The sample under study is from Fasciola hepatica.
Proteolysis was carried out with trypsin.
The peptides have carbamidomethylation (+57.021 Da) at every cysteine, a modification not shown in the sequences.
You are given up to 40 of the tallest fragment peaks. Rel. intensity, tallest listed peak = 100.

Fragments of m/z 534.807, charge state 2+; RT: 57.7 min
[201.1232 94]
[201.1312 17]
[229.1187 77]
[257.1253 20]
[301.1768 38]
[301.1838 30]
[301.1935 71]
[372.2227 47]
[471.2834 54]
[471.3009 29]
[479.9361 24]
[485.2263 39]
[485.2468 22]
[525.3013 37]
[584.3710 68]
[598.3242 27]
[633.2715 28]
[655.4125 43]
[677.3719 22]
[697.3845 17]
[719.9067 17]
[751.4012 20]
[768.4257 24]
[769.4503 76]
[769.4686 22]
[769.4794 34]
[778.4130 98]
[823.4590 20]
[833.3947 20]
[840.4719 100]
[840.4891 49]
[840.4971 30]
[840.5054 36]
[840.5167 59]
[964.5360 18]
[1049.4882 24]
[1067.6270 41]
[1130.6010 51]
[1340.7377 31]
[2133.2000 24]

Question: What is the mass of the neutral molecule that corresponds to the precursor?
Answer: Neutral mass: 1067.599 Da; formula: (m/z − 1.00728) × 2.

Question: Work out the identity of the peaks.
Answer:
201.1232,a2
229.1187,b2
257.1253,int ANA
301.1838,y3
372.2227,y4
471.3009,y5
485.2263,b5
584.3710,y6
598.3242,b6
655.4125,y7
697.3845,b7
751.4012,b8-NH3
768.4257,b8
769.4503,y8
823.4590,y9-NH3
840.4971,y9

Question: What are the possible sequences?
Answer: DIANAIVAPGK [very strong, 99%]

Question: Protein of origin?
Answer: Fructose-bisphosphate aldolase (D915_004403, A0A4E0RDG5), residues 22 to 32.